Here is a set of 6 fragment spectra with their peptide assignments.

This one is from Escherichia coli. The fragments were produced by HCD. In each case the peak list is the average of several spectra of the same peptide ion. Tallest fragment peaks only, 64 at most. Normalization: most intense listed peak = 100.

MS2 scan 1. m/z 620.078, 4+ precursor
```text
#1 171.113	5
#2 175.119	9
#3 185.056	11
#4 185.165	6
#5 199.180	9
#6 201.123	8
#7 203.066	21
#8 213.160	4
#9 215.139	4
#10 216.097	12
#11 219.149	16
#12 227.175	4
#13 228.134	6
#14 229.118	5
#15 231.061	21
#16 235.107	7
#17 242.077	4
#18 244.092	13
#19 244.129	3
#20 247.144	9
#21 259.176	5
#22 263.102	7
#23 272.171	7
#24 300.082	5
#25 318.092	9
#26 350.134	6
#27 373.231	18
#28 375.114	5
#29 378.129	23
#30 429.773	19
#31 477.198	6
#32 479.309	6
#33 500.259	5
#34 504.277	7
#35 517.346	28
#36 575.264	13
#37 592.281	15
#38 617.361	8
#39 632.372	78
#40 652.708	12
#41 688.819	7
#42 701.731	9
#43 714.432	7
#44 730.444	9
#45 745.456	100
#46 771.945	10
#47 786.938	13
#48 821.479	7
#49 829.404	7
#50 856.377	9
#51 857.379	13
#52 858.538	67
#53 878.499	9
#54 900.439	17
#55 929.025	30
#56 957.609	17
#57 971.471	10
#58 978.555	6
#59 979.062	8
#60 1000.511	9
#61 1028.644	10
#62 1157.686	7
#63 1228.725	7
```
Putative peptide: GSN[Deamidated]DFVTNVDKAAEAVIIDTIRK
Match confidence: almost certain
Modifications: deamidation on N3
Bond coverage: 15 of 22
Protein match: Nus factor SuhB (suhB, P0ADG4)
Fragment ions: 745.456 -> y6+, 632.372 -> y5+, 858.538 -> y7+, 929.025 -> y17++, 517.346 -> y4+, 378.129 -> int(N[Deamidated]DF), 231.061 -> int(N[Deamidated]D), 203.066 -> int(SN[Deamidated]), 429.773 -> y7++, 373.231 -> y6++, 957.609 -> y8+, 219.149 -> int(FV-CO), 216.097 -> int(TN), 652.708 -> y18+++, 185.056 -> int(SN[Deamidated]-H2O), 1028.644 -> y9+, 771.945 -> y14++, 878.499 -> y16++, 199.180 -> int(II-CO), 247.144 -> int(FV), 318.092 -> int(SN[Deamidated]D), 701.731 -> y19+++, 201.123 -> int(VT), 979.062 -> y18++ isotope, 821.479 -> y15++, 235.107 -> int(DF-CO), 1157.686 -> y10+, 714.432 -> y13++, 263.102 -> int(DF), 1228.725 -> y11+, 479.309 -> y8++, 978.555 -> y18++, 477.198 -> int(N[Deamidated]DFV), 185.165 -> int(VI-CO), 171.113 -> int(AV), 229.118 -> int(ID), 300.082 -> int(SN[Deamidated]D-H2O), 375.114 -> b4+, 259.176 -> y4++, 215.139 -> int(TI), 242.077 -> b3-H2O+, 227.175 -> int(II), 213.160 -> int(VI), 244.129 -> int(DK)

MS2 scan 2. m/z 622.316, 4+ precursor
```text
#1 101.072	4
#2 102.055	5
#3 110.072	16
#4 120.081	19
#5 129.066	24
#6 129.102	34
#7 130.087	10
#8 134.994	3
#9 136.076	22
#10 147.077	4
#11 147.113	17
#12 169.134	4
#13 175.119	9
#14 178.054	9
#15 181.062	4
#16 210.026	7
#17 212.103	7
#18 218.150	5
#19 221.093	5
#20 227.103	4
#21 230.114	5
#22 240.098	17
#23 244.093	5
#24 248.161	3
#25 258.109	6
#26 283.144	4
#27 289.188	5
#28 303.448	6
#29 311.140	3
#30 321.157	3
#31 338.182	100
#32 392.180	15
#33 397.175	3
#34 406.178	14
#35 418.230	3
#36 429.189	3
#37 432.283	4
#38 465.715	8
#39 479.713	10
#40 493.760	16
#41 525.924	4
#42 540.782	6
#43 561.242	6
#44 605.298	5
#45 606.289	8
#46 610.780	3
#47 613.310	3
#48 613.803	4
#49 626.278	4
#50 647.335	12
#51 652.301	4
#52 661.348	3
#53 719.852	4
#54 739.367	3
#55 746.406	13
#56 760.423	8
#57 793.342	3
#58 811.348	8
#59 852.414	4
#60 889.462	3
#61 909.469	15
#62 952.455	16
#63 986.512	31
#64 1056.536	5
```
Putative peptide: HGIRRYGAHGTSHFYVTQEAAK
Match confidence: almost certain
Modifications: none
Bond coverage: 11 of 21
Protein match: Acetate kinase (ackA, P0A6A3)
Fragment ions: 129.102 -> y1-H2O+, 136.076 -> imm Y, 120.081 -> imm F, 147.113 -> y1+, 110.072 -> imm H, 909.469 -> y8+, 746.406 -> y7+, 647.335 -> y6+, 130.087 -> y1-NH3+, 218.150 -> y2+, 1056.536 -> y9+, 102.055 -> imm E, 289.188 -> y3+, 719.852 -> y13++, 852.414 -> y16++, 525.924 -> y14+++, 101.072 -> imm Q, 418.230 -> y4+, 429.189 -> int(YGAH)

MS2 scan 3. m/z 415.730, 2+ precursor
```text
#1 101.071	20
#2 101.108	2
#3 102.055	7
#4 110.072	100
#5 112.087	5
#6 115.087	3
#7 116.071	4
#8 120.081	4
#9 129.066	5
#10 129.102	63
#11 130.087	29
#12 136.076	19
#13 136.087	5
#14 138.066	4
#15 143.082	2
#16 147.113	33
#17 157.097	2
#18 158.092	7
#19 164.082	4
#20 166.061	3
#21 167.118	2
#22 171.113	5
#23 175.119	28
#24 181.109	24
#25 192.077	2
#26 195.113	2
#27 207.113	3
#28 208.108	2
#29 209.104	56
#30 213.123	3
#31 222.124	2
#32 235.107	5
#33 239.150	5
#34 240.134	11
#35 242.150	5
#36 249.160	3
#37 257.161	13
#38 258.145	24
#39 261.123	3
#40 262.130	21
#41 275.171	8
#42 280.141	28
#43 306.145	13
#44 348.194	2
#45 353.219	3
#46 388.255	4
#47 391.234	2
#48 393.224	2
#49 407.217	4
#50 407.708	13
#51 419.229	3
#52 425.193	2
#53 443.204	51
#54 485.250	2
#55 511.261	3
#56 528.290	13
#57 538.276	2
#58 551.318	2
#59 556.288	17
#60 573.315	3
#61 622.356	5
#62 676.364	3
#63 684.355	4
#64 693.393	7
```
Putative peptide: HAAYIQK
Match confidence: almost certain
Modifications: none
Bond coverage: 6 of 6
Protein match: Mannitol-1-phosphate 5-dehydrogenase (mtlD, P09424)
Fragment ions: 110.072 -> imm H, 129.102 -> y1-H2O+, 209.104 -> b2+, 443.204 -> b4+, 147.113 -> y1+, 130.087 -> y1-NH3+, 280.141 -> b3+, 181.109 -> a2+, 258.145 -> y2-NH3+, 262.130 -> b3-H2O+, 101.071 -> imm Q, 136.076 -> imm Y, 556.288 -> b5+, 257.161 -> y2-H2O+, 306.145 -> int(AAY), 528.290 -> a5+, 275.171 -> y2+, 693.393 -> y6+, 622.356 -> y5+, 235.107 -> int(AY), 242.150 -> int(IQ), 407.217 -> precursor-NH3++, 388.255 -> y3+, 115.087 -> int(AA-CO), 676.364 -> y6-NH3+, 419.229 -> int(AAYI), 207.113 -> int(AY-CO), 348.194 -> int(AYI), 101.108 -> imm K, 538.276 -> b5-H2O+, 551.318 -> y4+, 425.193 -> b4-H2O+, 143.082 -> int(AA)

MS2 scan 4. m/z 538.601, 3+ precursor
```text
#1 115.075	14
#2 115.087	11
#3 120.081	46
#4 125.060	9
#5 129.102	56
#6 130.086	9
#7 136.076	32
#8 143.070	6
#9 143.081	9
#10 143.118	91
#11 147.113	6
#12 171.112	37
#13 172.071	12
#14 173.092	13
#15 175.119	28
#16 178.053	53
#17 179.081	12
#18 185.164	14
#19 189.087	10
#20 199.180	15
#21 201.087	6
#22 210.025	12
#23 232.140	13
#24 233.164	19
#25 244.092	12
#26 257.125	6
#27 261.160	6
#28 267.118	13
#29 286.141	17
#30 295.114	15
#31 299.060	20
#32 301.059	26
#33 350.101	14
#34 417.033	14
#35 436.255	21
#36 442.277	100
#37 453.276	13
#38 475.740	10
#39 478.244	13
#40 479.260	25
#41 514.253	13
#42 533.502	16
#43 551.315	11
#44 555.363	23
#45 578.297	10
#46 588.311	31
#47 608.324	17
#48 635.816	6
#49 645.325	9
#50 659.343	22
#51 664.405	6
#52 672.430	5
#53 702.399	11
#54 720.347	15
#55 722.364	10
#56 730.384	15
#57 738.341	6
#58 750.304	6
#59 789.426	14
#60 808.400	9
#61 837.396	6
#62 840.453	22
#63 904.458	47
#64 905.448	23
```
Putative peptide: GNEAAIEAQAAGVEQR
Match confidence: highly likely
Modifications: none
Bond coverage: 5 of 15
Protein match: Fumarate reductase flavoprotein subunit (frdA, P00363)
Fragment ions: 588.311 -> y5+, 175.119 -> y1+, 659.343 -> y6+, 730.384 -> y7+, 172.071 -> b2+, 738.341 -> b8-H2O+

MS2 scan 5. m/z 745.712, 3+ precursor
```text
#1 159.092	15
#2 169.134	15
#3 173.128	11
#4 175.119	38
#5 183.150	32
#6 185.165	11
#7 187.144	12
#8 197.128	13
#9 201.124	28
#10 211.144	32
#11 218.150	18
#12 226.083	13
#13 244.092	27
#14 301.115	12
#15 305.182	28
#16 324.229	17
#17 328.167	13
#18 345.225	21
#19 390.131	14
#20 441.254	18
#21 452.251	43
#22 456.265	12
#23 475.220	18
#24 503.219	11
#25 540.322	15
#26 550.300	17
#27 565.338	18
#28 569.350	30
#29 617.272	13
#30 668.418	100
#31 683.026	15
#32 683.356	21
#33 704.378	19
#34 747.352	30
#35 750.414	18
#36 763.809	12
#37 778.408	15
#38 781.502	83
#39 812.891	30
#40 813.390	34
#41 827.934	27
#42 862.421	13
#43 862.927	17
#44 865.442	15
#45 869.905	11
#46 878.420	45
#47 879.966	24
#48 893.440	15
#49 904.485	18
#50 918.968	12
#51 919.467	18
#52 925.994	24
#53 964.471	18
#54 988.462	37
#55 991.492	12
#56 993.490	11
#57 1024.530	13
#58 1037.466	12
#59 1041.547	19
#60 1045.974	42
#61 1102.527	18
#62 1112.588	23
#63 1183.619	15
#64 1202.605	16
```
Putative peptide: GMPLLVHGEVTHADIDIFDR
Match confidence: highly likely
Modifications: none
Bond coverage: 9 of 19
Protein match: Dihydroorotase (pyrC, P05020)
Fragment ions: 175.119 -> y1+, 813.390 -> y14++ isotope, 812.891 -> y14++, 683.356 -> y18+++ isotope, 919.467 -> y16++ isotope, 964.471 -> y8+, 550.300 -> y4+, 862.927 -> y15++ isotope, 683.026 -> y18+++, 778.408 -> y6+, 893.440 -> y7+, 862.421 -> y15++, 918.968 -> y16++

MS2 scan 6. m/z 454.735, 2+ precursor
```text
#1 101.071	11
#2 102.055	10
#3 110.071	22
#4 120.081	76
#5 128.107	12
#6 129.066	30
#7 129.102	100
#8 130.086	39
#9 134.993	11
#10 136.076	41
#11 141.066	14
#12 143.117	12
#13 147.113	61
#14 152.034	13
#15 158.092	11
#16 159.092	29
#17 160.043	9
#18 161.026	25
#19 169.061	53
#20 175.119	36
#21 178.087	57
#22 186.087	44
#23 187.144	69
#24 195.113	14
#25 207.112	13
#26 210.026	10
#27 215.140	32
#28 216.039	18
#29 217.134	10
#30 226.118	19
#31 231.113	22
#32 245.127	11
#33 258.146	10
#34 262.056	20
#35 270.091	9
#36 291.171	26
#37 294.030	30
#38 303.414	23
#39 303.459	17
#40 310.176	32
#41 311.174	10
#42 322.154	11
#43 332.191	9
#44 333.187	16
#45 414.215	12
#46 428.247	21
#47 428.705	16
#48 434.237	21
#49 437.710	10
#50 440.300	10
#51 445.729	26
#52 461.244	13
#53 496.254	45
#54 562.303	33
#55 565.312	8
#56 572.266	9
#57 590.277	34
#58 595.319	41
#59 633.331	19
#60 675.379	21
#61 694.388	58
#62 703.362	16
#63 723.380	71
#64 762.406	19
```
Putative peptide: GQGAVWYK
Match confidence: almost certain
Modifications: none
Bond coverage: 5 of 7
Protein match: Outer membrane protein YaiO (yaiO, Q47534)
Fragment ions: 129.102 -> y1-H2O+, 723.380 -> y6+, 147.113 -> y1+, 169.061 -> b2-NH3+, 496.254 -> y3+, 186.087 -> b2+, 136.076 -> imm Y, 595.319 -> y4+, 130.086 -> y1-NH3+, 310.176 -> y2+, 159.092 -> imm W, 445.729 -> precursor-H2O++, 414.215 -> int(GAVW), 158.092 -> a2+, 101.071 -> imm Q, 311.174 -> y2+ isotope